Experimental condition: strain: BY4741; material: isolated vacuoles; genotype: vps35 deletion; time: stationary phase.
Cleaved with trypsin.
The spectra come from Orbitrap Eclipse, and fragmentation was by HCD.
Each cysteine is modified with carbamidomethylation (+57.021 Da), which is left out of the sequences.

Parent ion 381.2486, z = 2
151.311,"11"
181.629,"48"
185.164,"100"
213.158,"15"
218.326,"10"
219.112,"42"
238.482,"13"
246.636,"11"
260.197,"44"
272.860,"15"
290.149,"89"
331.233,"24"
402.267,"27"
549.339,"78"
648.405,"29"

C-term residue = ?
Lysine, symbol K.

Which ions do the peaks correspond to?
260.197 [y2 +IK], 331.233 [y3 +A], 402.267 [y4 +A], 549.339 [y5 +F], 648.405 [y6 +V], 213.158 [b2 +LV], 185.164 [a2], 219.112 [int FA], 290.149 [int FAA]

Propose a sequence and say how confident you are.
LVFAAIK, 0.99

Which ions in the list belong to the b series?
b2.